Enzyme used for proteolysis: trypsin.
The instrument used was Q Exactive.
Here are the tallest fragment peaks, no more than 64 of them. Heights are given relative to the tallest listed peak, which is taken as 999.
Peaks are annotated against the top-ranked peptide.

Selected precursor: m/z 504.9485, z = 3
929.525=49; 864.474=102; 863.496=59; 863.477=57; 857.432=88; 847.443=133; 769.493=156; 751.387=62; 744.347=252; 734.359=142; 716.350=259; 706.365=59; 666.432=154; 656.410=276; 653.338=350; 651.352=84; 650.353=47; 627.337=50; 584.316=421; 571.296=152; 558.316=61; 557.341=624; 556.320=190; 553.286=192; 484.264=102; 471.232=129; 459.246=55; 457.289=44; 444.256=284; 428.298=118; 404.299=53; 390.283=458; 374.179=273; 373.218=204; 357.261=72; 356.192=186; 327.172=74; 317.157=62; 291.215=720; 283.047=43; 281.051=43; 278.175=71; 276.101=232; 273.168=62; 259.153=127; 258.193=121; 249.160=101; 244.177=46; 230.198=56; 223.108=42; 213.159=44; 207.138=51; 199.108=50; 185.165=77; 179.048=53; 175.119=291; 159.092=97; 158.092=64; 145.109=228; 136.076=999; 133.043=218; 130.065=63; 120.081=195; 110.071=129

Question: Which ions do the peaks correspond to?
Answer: y1 +R at 175.119; y3 +PT at 373.218; y4 +A at 444.256; y5 +L at 557.341; y6 +V at 656.410; y7 +L at 769.493; y8 +C[+57.0215] at 929.525; b2 +[+144.1021]-GD at 317.157; b3 +G at 374.179; b4 +P at 471.232; b5 +I at 584.316; b6 +C[+57.0215] at 744.347; b7 +L at 857.432; y1-NH3 at 158.092; y3-NH3 at 356.192; a5 at 556.320; a6 at 716.350; imm. C(cam) at 133.043; intact tag at 145.109

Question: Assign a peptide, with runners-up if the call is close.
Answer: [+144.1021]-GDGPIC[+57.0215]LVLAPTR, 0.99

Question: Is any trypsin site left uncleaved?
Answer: Missed cleavages: none.

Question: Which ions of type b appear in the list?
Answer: b2, b3, b4, b5, b6 and b7.

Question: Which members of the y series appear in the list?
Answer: y1, y3, y4, y5, y6, y7 and y8.

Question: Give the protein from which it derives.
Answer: Probable ATP-dependent RNA helicase DDX5 (Ddx5, Q61656), residues 165 to 177 (not unique: other genes encoding it, 1).